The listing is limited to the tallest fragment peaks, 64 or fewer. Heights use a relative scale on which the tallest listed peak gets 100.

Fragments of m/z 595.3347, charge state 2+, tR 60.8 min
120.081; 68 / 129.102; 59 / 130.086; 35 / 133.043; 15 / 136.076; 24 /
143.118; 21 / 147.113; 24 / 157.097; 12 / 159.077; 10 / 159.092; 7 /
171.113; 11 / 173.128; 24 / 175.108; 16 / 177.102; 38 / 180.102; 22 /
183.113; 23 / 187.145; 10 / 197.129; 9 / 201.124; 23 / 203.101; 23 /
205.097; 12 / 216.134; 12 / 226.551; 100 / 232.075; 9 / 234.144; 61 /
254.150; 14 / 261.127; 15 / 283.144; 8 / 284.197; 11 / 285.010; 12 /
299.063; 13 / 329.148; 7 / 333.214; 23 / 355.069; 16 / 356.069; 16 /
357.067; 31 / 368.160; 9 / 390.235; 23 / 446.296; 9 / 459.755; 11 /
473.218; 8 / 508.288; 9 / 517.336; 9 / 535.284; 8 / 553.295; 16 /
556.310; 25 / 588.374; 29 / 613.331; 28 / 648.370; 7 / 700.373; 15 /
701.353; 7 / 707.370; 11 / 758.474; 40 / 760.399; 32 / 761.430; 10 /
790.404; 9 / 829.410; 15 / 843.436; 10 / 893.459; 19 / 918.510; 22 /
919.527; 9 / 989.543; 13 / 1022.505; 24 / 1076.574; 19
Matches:
  LSAC[+57.0215]GIAAIVSK, 0.75
  LSAC[+57.0215]GIAALVSK, 0.25
Leucine and isoleucine cannot be told apart here.
Labelled peaks, taking the likeliest candidate:
| m/z | ion |
|---|---|
| 129.102 | y1-H2O |
| 130.086 | y1-NH3 |
| 133.043 | imm. C(cam) |
| 147.113 | y1 |
| 173.128 | a2 |
| 183.113 | b2-H2O |
| 201.124 | b2 |
| 216.134 | y2-H2O |
| 234.144 | y2 |
| 254.150 | b3-H2O |
| 284.197 | internal AIV |
| 333.214 | y3 |
| 446.296 | y4 |
| 459.755 | y9 2+ |
| 517.336 | y5 |
| 588.374 | y6 |
| 758.474 | y8 |
| 918.510 | y9 |
| 989.543 | y10 |
| 1076.574 | y11 |

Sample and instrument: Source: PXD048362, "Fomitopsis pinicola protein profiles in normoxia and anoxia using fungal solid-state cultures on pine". The biological material was derived from Fomitopsis pinicola. Proteins were digested with trypsin. Instrument for these spectra: Orbitrap Exploris 480.